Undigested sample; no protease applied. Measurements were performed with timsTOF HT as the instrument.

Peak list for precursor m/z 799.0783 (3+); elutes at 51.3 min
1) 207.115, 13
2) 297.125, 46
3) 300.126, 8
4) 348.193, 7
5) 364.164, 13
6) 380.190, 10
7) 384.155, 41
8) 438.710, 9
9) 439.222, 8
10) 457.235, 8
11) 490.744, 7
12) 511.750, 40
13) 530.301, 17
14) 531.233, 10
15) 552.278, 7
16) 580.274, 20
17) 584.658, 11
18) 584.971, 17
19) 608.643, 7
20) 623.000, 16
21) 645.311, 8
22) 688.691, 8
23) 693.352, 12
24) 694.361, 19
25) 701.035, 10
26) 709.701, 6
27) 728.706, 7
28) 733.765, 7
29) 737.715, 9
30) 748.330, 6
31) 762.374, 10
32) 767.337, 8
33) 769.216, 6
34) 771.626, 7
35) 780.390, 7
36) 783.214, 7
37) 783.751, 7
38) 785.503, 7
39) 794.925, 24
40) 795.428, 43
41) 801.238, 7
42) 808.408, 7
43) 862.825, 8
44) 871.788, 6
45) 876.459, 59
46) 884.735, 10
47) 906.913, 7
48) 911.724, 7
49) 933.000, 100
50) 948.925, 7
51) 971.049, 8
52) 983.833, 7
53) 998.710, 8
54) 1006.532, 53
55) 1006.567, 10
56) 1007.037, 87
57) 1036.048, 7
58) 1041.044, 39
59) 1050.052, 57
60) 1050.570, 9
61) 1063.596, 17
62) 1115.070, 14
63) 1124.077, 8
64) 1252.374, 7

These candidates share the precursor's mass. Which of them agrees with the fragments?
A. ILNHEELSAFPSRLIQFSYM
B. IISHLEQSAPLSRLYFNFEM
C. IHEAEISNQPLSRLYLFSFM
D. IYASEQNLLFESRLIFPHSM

IHEAEISNQPLSRLYLFSFM, choice C.

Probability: 0.99
Identified fragments: 297.125 is y2 | 348.193 is internal LFS | 380.190 is b3 | 384.155 is y3 | 438.710 is b8-H2O(2+) | 511.750 is b9(2+) | 531.233 is y4 | 552.278 is a5 | 580.274 is b5 | 693.352 is b6 | 762.374 is b7-H2O | 780.390 is b7 | 794.925 is b14(2+) | 795.428 is b14(2+) M+1 | 808.408 is y13(2+) | 876.459 is b15(2+) | 933.000 is b16(2+) | 1006.532 is b17(2+) | 1007.037 is b17(2+) M+1 | 1041.044 is b18-H2O(2+) | 1050.052 is b18(2+) | 1115.070 is b19-NH3(2+)